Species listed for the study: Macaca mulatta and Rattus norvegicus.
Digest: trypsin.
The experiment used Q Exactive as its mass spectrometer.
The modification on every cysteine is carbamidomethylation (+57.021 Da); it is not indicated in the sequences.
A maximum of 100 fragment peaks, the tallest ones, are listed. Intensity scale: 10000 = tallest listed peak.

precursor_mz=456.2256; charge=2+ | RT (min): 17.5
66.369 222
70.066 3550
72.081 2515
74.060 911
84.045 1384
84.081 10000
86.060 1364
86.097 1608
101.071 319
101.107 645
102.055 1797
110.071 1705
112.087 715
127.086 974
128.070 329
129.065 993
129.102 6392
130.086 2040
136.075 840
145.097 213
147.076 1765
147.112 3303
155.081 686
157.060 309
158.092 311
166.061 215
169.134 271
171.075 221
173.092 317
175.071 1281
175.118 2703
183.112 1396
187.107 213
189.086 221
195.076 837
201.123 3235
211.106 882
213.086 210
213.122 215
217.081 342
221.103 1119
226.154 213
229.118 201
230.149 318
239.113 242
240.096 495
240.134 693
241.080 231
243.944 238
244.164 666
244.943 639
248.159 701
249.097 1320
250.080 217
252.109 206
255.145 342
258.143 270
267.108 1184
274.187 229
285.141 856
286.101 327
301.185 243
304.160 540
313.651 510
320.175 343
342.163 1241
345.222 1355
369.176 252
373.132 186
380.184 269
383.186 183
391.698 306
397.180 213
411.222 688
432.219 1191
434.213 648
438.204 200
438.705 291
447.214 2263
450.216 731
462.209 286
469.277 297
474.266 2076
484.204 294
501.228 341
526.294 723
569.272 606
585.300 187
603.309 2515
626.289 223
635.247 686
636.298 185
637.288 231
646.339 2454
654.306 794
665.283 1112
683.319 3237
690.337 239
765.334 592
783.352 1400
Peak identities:
ion	m/z
y1 +K	147.112
y2 +T	248.159
y3 +Y	411.222
y5 +QD	654.306
y6 +E	783.352
b2 +KE	258.143
b4 +QD	501.228
b6 +YT	765.334
y1-H2O	129.102
y1-NH3	130.086
y5-H2O	636.298
y5-NH3	637.288
b2-H2O	240.134
b3-NH3	369.176
b4-NH3	484.204
a1	101.107
a2	230.149
prec-H2O²⁺	447.214
imm T	74.060
imm E-H2O	84.045
imm K-NH3	84.081
imm Q	101.071
imm E	102.055
imm Y	136.075
Shortlist:
1) KEQDYTK (0.99)
Elemental formula: C39H62N10O15
Precursor error: -3.2 ppm
Intensity explained: 37%
Bonds covered: 5 of 6
Measured neutral mass: 910.437 Da